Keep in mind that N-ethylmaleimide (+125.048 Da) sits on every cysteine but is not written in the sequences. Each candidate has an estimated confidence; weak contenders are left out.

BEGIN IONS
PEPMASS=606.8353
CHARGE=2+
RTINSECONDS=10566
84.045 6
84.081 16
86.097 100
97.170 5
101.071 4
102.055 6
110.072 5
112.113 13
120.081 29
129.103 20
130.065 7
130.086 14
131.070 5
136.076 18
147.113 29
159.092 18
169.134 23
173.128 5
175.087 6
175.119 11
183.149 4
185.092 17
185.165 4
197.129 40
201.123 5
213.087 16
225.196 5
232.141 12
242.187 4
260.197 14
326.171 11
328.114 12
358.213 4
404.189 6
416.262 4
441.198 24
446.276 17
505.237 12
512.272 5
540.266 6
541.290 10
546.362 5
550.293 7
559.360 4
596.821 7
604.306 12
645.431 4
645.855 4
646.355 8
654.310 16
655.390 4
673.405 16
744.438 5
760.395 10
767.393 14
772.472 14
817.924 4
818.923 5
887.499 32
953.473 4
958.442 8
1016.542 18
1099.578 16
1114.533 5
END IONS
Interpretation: unidentified

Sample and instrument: The biological material was derived from Drosophila melanogaster. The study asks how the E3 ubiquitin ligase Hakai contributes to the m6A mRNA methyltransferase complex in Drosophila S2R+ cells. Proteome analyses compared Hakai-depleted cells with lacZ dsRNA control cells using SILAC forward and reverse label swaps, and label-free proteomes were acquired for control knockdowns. Conditions of this sample: strain: S2R+; material: cells; genotype: control knockdown (lacZ dsRNA). Cleavage enzyme: trypsin. Instrument = Q Exactive Plus; fragmentation = HCD.